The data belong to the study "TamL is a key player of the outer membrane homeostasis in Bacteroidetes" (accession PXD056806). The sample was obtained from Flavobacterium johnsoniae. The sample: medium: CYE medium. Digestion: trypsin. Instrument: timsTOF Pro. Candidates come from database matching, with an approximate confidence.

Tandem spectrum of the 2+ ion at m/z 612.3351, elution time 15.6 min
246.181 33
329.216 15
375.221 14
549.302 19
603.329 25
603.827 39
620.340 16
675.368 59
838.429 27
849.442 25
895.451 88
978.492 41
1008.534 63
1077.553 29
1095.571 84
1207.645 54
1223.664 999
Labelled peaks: 246.181 [y2 +VK], 375.221 [y3 +E], 675.368 [y6 +ATQ], 838.429 [y7 +Y], 895.451 [y8 +G], 1008.534 [y9 +L], 1095.571 [y10 +S], 329.216 [b3 +KSL], 549.302 [b5 +GY], 620.340 [b6 +A], 849.442 [b8 +TQ], 978.492 [b9 +E], 1077.553 [b10 +V], 603.329 [parent-H2O²⁺], 603.827 [parent-NH3²⁺], 1223.664 [parent]
Call: KSLGYATQEVK (prob. 0.99)
Mods: none; Molecular formula: C54H90N14O18; Bond coverage: 9 of 10; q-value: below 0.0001; Observed mass: 1222.656 Da; Residues the ladder does not order: T7-Q8